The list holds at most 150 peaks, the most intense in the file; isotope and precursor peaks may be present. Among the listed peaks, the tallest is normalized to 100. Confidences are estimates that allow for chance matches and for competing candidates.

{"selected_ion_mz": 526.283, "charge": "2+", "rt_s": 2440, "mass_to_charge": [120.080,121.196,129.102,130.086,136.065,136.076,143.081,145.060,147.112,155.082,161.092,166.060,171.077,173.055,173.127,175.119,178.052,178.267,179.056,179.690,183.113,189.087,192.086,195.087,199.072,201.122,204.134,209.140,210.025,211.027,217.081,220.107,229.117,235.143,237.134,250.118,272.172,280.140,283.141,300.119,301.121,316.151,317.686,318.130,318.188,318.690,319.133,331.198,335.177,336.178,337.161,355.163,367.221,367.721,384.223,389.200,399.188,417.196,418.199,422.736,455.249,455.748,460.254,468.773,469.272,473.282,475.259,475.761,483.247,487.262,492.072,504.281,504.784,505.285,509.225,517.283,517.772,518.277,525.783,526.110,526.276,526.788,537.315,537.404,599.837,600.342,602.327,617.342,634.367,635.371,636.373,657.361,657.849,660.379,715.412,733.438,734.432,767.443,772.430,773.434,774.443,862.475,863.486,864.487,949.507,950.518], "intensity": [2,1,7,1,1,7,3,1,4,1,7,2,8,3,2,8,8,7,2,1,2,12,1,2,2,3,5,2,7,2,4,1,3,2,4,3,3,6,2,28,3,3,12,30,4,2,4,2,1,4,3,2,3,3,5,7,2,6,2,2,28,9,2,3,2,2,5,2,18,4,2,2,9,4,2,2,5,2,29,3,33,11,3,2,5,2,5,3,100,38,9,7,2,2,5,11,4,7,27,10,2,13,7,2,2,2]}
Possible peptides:
* (carb)-VHGLEIQGR: 90%
PTMs: carbamylation on the N-terminus | Elemental formula: C44H74N16O14 | Protein's organism: Mus musculus | Precursor neutral mass: 1050.551 Da | Order not fixed by the main ion series: I6-G8
Explained peaks: y1 (175.12); y4 (473.28); y5 (602.33); y6 (715.41); y7 (772.43); y8^2 (455.25); b1 (143.08); b2 (280.14); b3 (337.16); p-H2O^2 (517.28); p-NH3^2 (517.77); y8^2 M+1 (455.75); p-NH3^2 M+1 (518.28); y7 M+1 (773.43); y7 M+2 (774.44)

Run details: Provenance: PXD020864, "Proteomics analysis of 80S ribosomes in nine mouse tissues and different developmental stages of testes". The specimen is from Mus musculus. Recorded for this sample: material: liver; time: adult; extract: 80S ribosome (monosome) proteins. The proteins underwent trypsin digestion. The instrument in this experiment was Orbitrap Fusion Lumos; ions were fragmented by HCD.